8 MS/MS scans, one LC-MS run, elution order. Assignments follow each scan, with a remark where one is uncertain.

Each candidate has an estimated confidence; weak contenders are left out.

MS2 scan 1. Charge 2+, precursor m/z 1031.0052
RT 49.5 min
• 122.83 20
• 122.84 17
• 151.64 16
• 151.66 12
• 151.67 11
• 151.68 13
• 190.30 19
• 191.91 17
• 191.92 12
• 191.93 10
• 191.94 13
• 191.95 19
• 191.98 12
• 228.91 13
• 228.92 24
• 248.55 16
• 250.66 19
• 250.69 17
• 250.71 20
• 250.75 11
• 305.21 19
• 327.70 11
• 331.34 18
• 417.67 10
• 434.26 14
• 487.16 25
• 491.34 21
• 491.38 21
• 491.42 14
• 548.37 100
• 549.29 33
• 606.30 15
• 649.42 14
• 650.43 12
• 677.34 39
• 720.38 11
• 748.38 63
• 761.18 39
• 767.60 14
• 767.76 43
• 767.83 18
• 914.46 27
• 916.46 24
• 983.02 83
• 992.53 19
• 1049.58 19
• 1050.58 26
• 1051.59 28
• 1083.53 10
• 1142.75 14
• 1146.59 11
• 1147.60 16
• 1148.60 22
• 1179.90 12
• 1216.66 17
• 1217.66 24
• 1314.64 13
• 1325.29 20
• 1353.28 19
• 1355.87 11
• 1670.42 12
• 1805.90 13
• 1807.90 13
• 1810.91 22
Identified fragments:
- cleaved tag, 305.21
- b1, 434.26
- y2, 548.37
- b2, 549.29
- b3, 606.30
- y3, 649.42
- b4, 677.34
- a5, 720.38
- b5, 748.38
- b7-H3PO4, 914.46
- y7, 1049.58
Call: [TMTpro]-EDGAAPS[Phospho]PSSETPK[TMTpro]
Estimated probability: 0.98

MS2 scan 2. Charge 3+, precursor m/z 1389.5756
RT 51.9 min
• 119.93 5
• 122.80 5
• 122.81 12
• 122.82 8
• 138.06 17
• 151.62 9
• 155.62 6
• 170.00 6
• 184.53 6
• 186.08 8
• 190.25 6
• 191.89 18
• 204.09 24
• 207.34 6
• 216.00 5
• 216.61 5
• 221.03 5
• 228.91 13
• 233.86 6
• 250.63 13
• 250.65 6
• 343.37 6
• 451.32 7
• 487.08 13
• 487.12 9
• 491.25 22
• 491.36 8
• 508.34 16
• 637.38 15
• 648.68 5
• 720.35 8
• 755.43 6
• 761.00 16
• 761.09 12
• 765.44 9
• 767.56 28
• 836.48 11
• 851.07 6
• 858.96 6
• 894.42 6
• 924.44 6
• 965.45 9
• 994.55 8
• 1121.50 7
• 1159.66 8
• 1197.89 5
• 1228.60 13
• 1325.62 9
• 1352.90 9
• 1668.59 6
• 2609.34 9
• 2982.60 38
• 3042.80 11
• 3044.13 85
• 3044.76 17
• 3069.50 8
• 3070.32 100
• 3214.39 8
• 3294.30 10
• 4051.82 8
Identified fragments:
- y1, 451.32
- y2, 508.34
- y3, 637.38
- b5, 720.35
- y4, 765.44
- y5, 836.48
- b7, 894.42
- b8, 965.45
- y7, 994.55
- b10-H3PO4, 1121.50
Call: [TMTpro]-EGGGDSSASS[Phospho]PTEEEQEQGEM[Oxidation]SAC[Carbamidomethyl]SDEGTAQEGK[TMTpro] picked at isotope +1
Estimated probability: 0.55
Could also be: [TMTpro]-EGGGDSSAS[Phospho]SPTEEEQEQGEM[Oxidation]SAC[Carbamidomethyl]SDEGTAQEGK[TMTpro] picked at isotope +1 (confidence 0.20); [TMTpro]-EGGGDSSASSPTEEEQEQGEM[Oxidation]SAC[Carbamidomethyl]S[Phospho]DEGTAQEGK[TMTpro] picked at isotope +1 (confidence 0.05)
The site of the modification is ambiguous.

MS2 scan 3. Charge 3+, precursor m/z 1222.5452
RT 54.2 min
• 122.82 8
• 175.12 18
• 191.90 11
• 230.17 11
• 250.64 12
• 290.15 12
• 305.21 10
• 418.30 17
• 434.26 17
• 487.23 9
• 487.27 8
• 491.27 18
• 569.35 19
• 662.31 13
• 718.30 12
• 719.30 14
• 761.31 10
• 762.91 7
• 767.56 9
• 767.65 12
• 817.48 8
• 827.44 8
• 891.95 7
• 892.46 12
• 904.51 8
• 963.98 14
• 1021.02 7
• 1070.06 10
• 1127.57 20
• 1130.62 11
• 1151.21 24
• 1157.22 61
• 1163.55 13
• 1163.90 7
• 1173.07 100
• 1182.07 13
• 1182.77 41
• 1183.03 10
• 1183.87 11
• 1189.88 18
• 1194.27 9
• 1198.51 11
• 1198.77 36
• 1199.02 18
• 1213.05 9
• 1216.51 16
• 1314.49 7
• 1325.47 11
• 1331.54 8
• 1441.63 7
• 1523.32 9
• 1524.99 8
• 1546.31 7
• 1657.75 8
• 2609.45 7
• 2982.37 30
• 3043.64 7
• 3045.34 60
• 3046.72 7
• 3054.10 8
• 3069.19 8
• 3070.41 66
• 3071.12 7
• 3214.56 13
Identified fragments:
- y1, 175.12
- cleaved tag, 305.21
- b4²⁺, 569.35
- y5, 662.31
- b7²⁺, 762.91
- b8²⁺, 827.44
- b9²⁺, 891.95
- b9²⁺ iso1, 892.46
- b11²⁺, 963.98
- b13²⁺, 1070.06
- b14²⁺, 1127.57
- p-H3PO4³⁺, 1189.88
- y11-H3PO4, 1314.49
Call: [TMTpro]-K[TMTpro]REDEEEEEGSIVN[Deamidated]GS[Phospho]T[Phospho]TEDEEQTR
Estimated probability: 0.70
Could also be: [TMTpro]-K[TMTpro]REDEEEEEGSIVNGS[Phospho]T[Phospho]TEDEEQTR picked at isotope +1 (confidence 0.05); [TMTpro]-K[TMTpro]REDEEEEEGSIVNGS[Phospho]TT[Phospho]EDEEQTR picked at isotope +1 (confidence 0.05); [TMTpro]-K[TMTpro]REDEEEEEGSIVNGST[Phospho]T[Phospho]EDEEQTR picked at isotope +1 (confidence 0.05)

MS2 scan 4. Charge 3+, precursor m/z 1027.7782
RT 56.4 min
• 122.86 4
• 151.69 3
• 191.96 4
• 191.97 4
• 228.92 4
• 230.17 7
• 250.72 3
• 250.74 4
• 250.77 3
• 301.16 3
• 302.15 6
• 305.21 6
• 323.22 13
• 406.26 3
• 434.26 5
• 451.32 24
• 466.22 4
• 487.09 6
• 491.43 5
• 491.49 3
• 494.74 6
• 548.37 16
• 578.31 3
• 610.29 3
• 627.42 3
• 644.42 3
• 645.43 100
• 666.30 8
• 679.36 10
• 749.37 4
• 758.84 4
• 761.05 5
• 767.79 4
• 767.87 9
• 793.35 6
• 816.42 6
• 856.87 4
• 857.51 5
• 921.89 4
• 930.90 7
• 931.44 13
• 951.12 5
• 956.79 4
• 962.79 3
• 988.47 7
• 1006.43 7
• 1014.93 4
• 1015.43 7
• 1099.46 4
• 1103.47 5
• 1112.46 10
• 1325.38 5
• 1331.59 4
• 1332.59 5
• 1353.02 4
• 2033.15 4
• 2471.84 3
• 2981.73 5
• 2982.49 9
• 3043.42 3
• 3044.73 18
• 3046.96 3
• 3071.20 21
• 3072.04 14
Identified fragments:
- cleaved tag, 305.21
- y3²⁺, 323.22
- b1, 406.26
- y1, 451.32
- b6²⁺, 466.22
- b7²⁺, 494.74
- y2, 548.37
- y3-H2O, 627.42
- y3, 645.43
- b10²⁺, 666.30
- b4, 679.36
- b12²⁺, 758.84
- b13-H3PO4²⁺, 793.35
- b5, 816.42
- y5, 857.51
- b6, 931.44
- b7, 988.47
- b10, 1331.59
- b10 iso1, 1332.59
Call: [TMTpro]-TGSEHN[Deamidated]GPMDGQS[Phospho]GS[Phospho]ETSPDPPK[TMTpro]
Estimated probability: 0.90

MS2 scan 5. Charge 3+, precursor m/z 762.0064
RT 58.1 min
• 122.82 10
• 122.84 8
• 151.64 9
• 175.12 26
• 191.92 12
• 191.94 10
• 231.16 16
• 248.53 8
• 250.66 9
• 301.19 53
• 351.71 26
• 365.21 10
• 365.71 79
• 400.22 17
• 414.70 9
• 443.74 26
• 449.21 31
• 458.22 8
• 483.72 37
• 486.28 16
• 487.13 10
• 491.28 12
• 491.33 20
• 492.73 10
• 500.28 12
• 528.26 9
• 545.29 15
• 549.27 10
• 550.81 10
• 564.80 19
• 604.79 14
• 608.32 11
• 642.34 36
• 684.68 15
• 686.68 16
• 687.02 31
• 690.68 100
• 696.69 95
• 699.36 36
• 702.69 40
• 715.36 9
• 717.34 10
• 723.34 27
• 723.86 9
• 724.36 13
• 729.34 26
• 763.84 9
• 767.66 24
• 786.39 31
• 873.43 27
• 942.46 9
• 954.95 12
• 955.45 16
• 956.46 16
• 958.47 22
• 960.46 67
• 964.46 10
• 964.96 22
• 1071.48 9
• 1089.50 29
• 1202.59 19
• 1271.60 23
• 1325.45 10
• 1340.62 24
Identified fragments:
- y1, 175.12
- b1²⁺, 231.16
- b3-H3PO4²⁺, 301.19
- b4-H3PO4²⁺, 365.71
- b4²⁺, 414.70
- b5-H3PO4²⁺, 449.21
- b6-H3PO4²⁺, 492.73
- y4-NH3, 528.26
- y4, 545.29
- b7-H3PO4²⁺, 549.27
- y5, 642.34
- p-H3PO4³⁺, 729.34
- y7, 786.39
- y8, 873.43
- y9-H2O, 942.46
- y9, 960.46
- y10-H2O, 1071.48
- y10, 1089.50
- y11, 1202.59
- y12-H2O, 1271.60
Call: [TMTpro]-RAS[Phospho]Q[Deamidated]S[Phospho]SLESSSGPPC[Carbamidomethyl]IR
Estimated probability: 0.90

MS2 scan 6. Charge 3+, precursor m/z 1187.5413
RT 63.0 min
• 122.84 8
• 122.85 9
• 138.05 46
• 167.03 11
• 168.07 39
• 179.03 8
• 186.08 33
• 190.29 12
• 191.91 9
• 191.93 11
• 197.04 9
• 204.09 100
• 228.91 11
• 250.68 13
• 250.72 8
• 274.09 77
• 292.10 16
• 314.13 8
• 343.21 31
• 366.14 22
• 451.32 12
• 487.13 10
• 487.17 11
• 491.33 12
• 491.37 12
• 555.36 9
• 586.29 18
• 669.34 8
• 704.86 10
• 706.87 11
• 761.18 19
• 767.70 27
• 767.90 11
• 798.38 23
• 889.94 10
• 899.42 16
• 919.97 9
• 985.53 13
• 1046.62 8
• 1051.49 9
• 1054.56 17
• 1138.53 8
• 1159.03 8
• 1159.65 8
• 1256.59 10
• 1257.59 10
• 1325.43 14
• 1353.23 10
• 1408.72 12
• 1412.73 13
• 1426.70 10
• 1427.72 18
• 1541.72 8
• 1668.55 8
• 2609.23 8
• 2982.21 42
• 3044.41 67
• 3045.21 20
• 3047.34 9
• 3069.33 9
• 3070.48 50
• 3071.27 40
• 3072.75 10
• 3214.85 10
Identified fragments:
- PTD internal, 314.13
- y3, 343.21
- b2, 555.36
- y5, 586.29
- b11-H3PO4²⁺, 669.34
- b12-H3PO4²⁺, 704.86
- y7, 798.38
- y8, 899.42
- b7, 985.53
- b8-H3PO4, 1054.56
- y12, 1256.59
- y12 iso1, 1257.59
- b12-H3PO4, 1408.72
- y14, 1426.70
Call: [TMTpro]-IHSANSAS[Phospho]PEGAPTDAENGISGNVTPDQDPAR picked at isotope +1
Estimated probability: 0.85

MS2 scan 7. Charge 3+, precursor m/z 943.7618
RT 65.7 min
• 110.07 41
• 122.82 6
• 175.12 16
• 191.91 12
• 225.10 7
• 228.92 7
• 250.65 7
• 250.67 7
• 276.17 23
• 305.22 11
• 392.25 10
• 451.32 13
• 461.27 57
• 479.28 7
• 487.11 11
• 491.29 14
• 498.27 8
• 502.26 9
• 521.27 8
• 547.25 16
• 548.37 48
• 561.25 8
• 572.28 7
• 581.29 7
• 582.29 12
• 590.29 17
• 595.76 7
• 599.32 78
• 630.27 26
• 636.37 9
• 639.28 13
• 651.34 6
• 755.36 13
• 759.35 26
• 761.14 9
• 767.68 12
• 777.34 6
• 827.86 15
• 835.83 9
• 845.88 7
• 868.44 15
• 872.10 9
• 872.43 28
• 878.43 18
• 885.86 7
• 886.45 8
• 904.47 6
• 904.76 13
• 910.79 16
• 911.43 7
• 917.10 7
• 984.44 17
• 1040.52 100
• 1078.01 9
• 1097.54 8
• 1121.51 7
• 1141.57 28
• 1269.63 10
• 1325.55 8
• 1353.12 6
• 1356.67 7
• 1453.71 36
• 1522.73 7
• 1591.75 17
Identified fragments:
- imm. H, 110.07
- y1, 175.12
- y2, 276.17
- cleaved tag, 305.22
- b1, 392.25
- b2-H3PO4, 461.27
- y4, 502.26
- b7²⁺, 561.25
- y5-NH3, 582.29
- b8-H3PO4²⁺, 595.76
- y5, 599.32
- b9-H3PO4²⁺, 639.28
- b4, 755.36
- y6, 759.35
- b12-NH3²⁺, 835.83
- b13-H3PO4²⁺, 845.88
- y7, 872.43
- b13-H2O²⁺, 885.86
- b6-H3PO4, 886.45
- b6, 984.44
- y9, 1040.52
- b7, 1121.51
- y10, 1141.57
- y11, 1269.63
- y12, 1356.67
- y13, 1453.71
- y14-H2O, 1522.73
Call: [TMTpro]-SS[Phospho]PVNN[Deamidated]HS[Phospho]SPSQTPALC[Carbamidomethyl]PPETR picked at isotope +1
Estimated probability: 0.65
Could also be: [TMTpro]-SS[Phospho]PVN[Deamidated]NHS[Phospho]SPSQTPALC[Carbamidomethyl]PPETR picked at isotope +1 (confidence 0.20)

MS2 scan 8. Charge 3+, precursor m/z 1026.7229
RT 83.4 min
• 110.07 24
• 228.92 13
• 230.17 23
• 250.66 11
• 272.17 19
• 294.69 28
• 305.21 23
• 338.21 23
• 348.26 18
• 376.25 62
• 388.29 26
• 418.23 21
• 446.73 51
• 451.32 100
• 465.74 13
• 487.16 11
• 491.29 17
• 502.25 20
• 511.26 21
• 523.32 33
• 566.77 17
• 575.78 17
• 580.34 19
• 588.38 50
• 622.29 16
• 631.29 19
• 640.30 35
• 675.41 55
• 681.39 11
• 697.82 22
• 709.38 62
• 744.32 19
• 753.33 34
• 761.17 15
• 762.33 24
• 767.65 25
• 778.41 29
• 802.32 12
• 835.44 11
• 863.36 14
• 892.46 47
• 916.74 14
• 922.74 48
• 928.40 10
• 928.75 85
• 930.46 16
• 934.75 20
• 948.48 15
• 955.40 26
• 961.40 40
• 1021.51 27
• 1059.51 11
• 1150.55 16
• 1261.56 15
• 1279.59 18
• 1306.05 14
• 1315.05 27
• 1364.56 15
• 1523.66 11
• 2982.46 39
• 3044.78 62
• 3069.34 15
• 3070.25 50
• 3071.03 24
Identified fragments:
- imm. H, 110.07
- y2²⁺, 294.69
- cleaved tag, 305.21
- y3²⁺, 338.21
- a1, 348.26
- b1, 376.25
- y4²⁺, 418.23
- y5²⁺, 446.73
- y1, 451.32
- y6-H2O²⁺, 502.25
- y6²⁺, 511.26
- b2, 523.32
- y7-H2O²⁺, 566.77
- y7²⁺, 575.78
- b3, 580.34
- y2, 588.38
- y8-H2O²⁺, 631.29
- y8²⁺, 640.30
- y3, 675.41
- a4, 681.39
- y9²⁺, 697.82
- b4, 709.38
- y10-H2O²⁺, 753.33
- y10²⁺, 762.33
- b5-H3PO4, 778.41
- y4, 835.44
- y12²⁺, 863.36
- y5, 892.46
- y6, 1021.51
- y7, 1150.55
- y8, 1279.59
- y10, 1523.66
Call: [TMTpro]-AFGES[Phospho]S[Phospho]T[Phospho]ESDEDEEEGC[Carbamidomethyl]SHK[TMTpro]
Estimated probability: 0.85
Could also be: [TMTpro]-AFGES[Phospho]S[Phospho]TES[Phospho]DEDEEEGC[Carbamidomethyl]SHK[TMTpro] (confidence 0.05)
The site of the modification is ambiguous.

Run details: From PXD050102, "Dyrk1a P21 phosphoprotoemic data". Sample organism: Mus musculus. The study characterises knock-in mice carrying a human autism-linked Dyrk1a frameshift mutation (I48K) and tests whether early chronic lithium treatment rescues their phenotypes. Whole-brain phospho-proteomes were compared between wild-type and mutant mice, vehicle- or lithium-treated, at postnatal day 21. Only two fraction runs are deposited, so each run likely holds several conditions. Sample conditions: material: whole brain; time: postnatal day 21; extract: phosphopeptide immunoaffinity enrichment. Proteolysis was carried out with trypsin. Instrument = Orbitrap Fusion; fragmentation = HCD.